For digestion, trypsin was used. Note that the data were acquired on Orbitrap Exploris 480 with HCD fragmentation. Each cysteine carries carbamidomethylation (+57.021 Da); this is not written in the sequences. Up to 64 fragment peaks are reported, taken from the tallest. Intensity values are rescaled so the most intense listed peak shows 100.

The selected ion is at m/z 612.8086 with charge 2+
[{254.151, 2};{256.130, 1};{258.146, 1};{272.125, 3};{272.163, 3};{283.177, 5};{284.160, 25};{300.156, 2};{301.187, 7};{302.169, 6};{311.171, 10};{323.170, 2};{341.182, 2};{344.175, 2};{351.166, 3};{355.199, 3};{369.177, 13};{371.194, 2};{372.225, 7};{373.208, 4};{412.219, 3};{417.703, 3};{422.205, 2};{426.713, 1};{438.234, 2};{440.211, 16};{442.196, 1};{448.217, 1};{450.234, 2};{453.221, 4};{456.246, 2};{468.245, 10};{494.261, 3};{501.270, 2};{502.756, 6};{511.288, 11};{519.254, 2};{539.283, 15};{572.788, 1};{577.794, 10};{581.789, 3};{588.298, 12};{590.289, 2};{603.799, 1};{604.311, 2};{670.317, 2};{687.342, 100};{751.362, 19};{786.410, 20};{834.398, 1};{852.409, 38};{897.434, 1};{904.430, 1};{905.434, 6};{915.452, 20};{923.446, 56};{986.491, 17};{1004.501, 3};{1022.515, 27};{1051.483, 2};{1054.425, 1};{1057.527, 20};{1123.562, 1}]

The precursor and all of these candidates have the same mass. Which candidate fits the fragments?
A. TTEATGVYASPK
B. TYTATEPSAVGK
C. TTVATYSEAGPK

The answer is TTVATYSEAGPK, option C.

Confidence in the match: confident
Peaks accounted for: y9 (923.45), y8 (852.41), y10 (1022.52), b3-H2O (284.16), y7 (751.36), y6 (588.30), y3 (301.19), y4 (372.23), y9-H2O (905.43), y10-H2O++ (502.76), b3 (302.17), y3-H2O (283.18), b4 (373.21), y9-H2O++ (453.22), y10-H2O (1004.50), TVA internal (272.16), y8-H2O++ (417.70), b4-H2O (355.20), y5 (501.27), b5-H2O (456.25), TVA-H2O internal (254.15), parent-H2O++ (603.80), y8++ (426.71), y8-H2O (834.40), y11 (1123.56)